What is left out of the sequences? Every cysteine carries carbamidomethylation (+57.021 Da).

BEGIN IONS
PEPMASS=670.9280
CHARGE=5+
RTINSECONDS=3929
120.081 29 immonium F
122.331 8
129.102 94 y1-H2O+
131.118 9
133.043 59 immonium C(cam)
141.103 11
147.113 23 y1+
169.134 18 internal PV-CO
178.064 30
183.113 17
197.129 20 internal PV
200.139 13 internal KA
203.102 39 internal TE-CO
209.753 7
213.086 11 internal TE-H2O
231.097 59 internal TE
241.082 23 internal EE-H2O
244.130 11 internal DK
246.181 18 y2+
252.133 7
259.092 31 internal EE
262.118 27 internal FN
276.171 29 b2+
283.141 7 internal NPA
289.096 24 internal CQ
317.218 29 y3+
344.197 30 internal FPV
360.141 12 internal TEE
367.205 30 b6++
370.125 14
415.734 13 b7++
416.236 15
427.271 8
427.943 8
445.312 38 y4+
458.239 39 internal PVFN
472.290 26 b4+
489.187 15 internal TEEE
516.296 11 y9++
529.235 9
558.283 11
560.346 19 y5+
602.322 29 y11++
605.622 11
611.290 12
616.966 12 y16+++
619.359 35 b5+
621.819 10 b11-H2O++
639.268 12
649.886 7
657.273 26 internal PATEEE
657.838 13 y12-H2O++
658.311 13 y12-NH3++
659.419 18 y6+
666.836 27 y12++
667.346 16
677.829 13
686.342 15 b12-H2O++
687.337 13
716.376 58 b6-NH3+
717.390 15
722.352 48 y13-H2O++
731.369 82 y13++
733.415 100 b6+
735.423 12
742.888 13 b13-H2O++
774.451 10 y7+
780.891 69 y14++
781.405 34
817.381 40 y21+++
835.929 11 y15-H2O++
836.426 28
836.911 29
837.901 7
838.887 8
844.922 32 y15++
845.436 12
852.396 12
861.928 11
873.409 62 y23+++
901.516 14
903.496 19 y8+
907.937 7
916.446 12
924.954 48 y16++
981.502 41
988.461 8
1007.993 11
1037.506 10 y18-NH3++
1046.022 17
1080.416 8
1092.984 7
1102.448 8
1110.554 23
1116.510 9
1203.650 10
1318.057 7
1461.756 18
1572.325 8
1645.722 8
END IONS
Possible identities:
- KFPVFNPATEEELCQVEEGDKEDVDKAVK: very high
Mods: only the fixed ones; Chemical formula: C146H228N36O52S; Error: +0.4 ppm; Share of listed intensity explained: 72%; Backbone bonds with an ion: 21 of 28; Order not shown by the fragments: K1-F2, P3-V4, T9-L13, G19-D20

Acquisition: Species sampled: Homo sapiens. The peptides result from digestion with trypsin. Fragmentation | HCD.